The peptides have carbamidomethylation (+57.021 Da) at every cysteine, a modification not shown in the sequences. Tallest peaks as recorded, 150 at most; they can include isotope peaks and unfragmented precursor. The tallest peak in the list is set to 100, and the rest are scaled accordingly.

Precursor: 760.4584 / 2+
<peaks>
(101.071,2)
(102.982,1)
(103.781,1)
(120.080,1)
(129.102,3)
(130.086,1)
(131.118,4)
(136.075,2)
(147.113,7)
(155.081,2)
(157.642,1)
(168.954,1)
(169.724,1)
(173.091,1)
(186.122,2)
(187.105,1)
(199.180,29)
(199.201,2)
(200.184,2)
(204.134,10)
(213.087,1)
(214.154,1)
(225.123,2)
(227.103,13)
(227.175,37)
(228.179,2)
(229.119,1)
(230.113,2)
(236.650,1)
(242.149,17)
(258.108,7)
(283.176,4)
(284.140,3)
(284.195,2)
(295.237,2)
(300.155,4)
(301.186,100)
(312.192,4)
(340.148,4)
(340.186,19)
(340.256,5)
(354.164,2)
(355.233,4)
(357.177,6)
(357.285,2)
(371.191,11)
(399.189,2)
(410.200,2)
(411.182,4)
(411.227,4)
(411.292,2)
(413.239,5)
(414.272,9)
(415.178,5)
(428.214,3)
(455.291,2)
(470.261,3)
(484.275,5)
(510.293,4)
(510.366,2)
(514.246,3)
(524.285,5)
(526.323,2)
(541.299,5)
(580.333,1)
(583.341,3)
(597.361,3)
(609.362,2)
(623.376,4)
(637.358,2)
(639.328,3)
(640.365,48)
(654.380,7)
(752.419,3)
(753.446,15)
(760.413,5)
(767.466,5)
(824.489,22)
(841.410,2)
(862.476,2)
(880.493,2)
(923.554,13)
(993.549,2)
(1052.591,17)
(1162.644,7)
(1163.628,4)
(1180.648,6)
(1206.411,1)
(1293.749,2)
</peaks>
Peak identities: 101.071 -> imm Q | 129.102 -> y1-H2O+ | 130.086 -> y1-NH3+ | 147.113 -> y1+ | 155.081 -> int(PG) | 186.122 -> y2-H2O+ | 187.105 -> y2-NH3+ | 199.180 -> a2+ | 200.184 -> a2+ isotope | 204.134 -> y2+ | 214.154 -> int(LQ-CO) | 227.103 -> int(PE) | 227.175 -> b2+ | 228.179 -> b2+ isotope | 229.119 -> int(EV) | 230.113 -> int(QE-CO) | 242.149 -> int(LQ) | 258.108 -> int(QE) | 283.176 -> y3-H2O+ | 284.195 -> int(VAL) | 300.155 -> int(EVA) | 301.186 -> y3+ | 340.186 -> int(LPE) | 340.256 -> b3+ | 355.233 -> int(LLQ) | 357.177 -> int(QEV) | 371.191 -> int(LQE) | 413.239 -> int(EVAL) | 414.272 -> y4+ | 428.214 -> int(QEVA) | 470.261 -> int(LQEV) | 484.275 -> int(LLQE) | 580.333 -> b5-NH3+ | 597.361 -> b5+ | 640.365 -> y6+ | 753.446 -> y7+ | 767.466 -> b7+ | 824.489 -> y8+ | 923.554 -> y9+ | 1052.591 -> y10+ | 1162.644 -> y11-H2O+ | 1163.628 -> y11-NH3+ | 1180.648 -> y11+ | 1293.749 -> y12+
What it could be:
1. LLLQEVALPEIPGK | 0.99
Modifications: none
Formula: C71H122N16O20
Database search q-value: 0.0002
Measured neutral mass: 1518.902 Da

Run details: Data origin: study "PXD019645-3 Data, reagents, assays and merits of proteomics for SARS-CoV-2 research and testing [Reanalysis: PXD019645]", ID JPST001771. Sample details: material: cells. The digestion used trypsin. MS instrument: Orbitrap Fusion Lumos.